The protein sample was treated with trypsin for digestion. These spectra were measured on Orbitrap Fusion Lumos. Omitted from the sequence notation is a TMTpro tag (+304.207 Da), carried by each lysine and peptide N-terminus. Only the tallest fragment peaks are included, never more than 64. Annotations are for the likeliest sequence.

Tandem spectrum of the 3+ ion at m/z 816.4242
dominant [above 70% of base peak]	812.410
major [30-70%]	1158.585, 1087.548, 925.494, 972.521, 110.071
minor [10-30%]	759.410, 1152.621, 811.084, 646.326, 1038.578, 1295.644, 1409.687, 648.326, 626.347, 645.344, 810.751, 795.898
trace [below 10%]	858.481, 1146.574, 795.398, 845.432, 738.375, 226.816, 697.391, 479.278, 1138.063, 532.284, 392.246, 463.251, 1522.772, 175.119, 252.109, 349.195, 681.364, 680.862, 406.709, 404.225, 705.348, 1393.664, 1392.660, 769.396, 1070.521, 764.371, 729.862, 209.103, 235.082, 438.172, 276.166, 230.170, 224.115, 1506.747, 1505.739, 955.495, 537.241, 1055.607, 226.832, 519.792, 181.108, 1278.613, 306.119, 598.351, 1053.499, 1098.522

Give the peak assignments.
110.071	immonium H
175.119	y1
181.108	internal-HA-CO
209.103	internal-HA
224.115	internal-NH-CO
252.109	internal-NH
276.166	y2
392.246	b1
404.225	y3
438.172	internal-NHAD
479.278	b2
532.284	y4
598.351	a3
626.347	b3
645.344	b9 2+
646.326	y5
648.326	y11 2+
680.862	b10 2+
681.364	b10 2+ isotope
705.348	y12 2+
729.862	b11-NH3 2+
738.375	b11 2+
759.410	y6
795.398	b12 2+
795.898	b12 2+ isotope
810.751	prec-NH3 3+
811.084	prec-NH3 3+ isotope
812.410	b5
858.481	y7
925.494	b6
955.495	y8-NH3
972.521	y8
1038.578	b7
1070.521	y9-NH3
1087.548	y9
1152.621	b8
1158.585	y10
1278.613	y11-NH3
1295.644	y11
1392.660	y12-NH3
1393.664	y12-NH3 isotope
1409.687	y12
1505.739	y13-NH3
1506.747	y13-NH3 isotope
1522.772	y13

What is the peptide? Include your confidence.
SSFADILNHADNVINQQTR (prob. 0.99)